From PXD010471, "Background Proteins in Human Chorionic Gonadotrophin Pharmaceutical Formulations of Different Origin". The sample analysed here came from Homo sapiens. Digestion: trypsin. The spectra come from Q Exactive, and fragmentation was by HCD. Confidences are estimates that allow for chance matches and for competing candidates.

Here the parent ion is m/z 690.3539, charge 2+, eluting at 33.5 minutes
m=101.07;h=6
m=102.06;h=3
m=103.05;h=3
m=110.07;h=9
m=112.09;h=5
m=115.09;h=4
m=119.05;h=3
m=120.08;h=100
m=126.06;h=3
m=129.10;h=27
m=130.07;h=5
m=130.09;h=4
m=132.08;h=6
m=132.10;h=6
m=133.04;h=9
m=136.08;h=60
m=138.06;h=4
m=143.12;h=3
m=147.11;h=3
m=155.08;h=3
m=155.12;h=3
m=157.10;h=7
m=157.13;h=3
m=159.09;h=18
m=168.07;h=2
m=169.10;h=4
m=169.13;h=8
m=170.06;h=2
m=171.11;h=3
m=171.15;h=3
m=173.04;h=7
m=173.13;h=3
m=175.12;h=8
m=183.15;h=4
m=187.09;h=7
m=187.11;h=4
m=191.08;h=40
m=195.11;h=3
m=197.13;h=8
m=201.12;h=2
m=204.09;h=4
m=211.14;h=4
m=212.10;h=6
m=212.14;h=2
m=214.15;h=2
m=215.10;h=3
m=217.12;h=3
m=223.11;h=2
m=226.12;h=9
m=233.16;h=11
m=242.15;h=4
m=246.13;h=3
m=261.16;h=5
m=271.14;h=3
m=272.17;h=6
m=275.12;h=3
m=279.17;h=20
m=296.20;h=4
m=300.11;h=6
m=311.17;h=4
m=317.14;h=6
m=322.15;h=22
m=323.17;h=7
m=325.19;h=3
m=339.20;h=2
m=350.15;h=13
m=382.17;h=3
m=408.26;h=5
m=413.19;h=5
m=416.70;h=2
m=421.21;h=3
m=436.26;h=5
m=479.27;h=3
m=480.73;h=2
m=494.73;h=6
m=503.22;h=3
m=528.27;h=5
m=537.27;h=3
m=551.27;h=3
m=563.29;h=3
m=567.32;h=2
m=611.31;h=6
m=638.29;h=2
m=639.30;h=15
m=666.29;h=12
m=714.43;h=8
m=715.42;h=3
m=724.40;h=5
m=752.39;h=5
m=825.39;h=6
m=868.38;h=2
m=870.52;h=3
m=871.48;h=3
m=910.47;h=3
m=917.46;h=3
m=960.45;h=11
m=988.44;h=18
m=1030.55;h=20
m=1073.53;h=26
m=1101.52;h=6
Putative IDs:
* YWC(cam)RPPQIFL, probability 0.99
PTMs: carbamidomethylation on C3
Theoretical neutral mass: 1378.6856 Da
Precursor mass error: +5.5 ppm
Explained intensity: 54%
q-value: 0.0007
From protein: CMRF35-like molecule 8 (CD300A, Q9UGN4)
Residues: 48-57
Organism: Homo sapiens
Neutral mass: 1378.693 Da
Specificity: one end was not made by the enzyme
Residues the ladder does not order: Y1-W2, P6-Q7
Identified fragments:
101.07	immonium Q
112.09	immonium R-NH3
120.08	immonium F
132.10	y1
133.04	immonium C(cam)
136.08	immonium Y
159.09	immonium W
195.11	int. PP
214.15	int. QI-CO
226.12	int. PQ
242.15	int. QI
261.16	y2-H2O
279.17	y2
317.14	int. C(cam)R
322.15	a2
323.17	int. PPQ
339.20	int. PQI
350.15	b2
382.17	b5++
436.26	int. PPQI
479.27	int. RPPQ
494.73	b7++
503.22	int. WC(cam)R
551.27	b8++
666.29	b4
870.52	y7
960.45	a7
988.44	b7
1030.55	y8
1073.53	a8
1101.52	b8